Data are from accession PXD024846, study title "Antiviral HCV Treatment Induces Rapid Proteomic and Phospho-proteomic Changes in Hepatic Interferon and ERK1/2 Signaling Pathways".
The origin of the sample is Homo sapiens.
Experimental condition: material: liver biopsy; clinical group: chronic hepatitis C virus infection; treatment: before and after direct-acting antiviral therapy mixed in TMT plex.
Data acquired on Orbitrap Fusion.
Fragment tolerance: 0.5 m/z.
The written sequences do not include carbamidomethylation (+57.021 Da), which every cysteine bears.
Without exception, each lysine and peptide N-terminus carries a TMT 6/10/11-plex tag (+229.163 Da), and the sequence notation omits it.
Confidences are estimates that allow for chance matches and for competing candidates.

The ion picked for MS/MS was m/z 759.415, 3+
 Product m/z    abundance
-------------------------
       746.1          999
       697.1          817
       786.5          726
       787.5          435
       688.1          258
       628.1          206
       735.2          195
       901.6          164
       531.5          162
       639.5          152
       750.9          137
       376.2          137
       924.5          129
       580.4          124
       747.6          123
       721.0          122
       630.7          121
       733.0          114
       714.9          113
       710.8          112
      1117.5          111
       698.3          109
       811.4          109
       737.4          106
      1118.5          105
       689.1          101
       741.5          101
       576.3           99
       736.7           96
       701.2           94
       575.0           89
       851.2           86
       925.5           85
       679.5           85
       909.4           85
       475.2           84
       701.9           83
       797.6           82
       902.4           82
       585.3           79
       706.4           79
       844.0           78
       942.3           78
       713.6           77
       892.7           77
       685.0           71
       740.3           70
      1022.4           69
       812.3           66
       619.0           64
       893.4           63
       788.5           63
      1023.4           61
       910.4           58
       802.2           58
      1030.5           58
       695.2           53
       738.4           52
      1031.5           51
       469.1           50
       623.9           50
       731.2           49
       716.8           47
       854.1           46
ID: S(ph)QGTLIIHSEDPLTVK 60% / SQGT(ph)LIIHSEDPLTVK 35%
Protein match: Cordon-bleu protein-like 1 (COBLL1, Q53SF7)
Taxon: Homo sapiens
Fragment assignments under the best match: 376.2 [y(1)], 475.2 [y(2)], 531.5 [b(8)-H3PO4 2+], 575.0 [b(9)-H3PO4 2+], 576.3 [y(3)], 580.4 [b(8) 2+], 585.3 [b(4)-H3PO4], 623.9 [b(9) 2+], 628.1 [y(9) 2+], 639.5 [b(10)-H3PO4 2+], 679.5 [b(10)-H2O 2+], 688.1 [b(10) 2+], 697.1 [b(11)-H3PO4 2+], 746.1 [b(11) 2+], 786.5 [y(5)], 787.5 [y(5) iso1], 797.6 [y(12) 2+], 802.2 [b(13)-H3PO4 2+], 811.4 [b(6)-H3PO4], 812.3 [b(6)-H3PO4 iso1], 851.2 [b(13) 2+], 901.6 [y(6) or b(14) 2+], 909.4 [b(6)], 910.4 [b(6) iso1], 924.5 [b(7)-H3PO4], 925.5 [b(7)-H3PO4 iso1], 1022.4 [b(7)], 1030.5 [y(7)], 1117.5 [y(8)]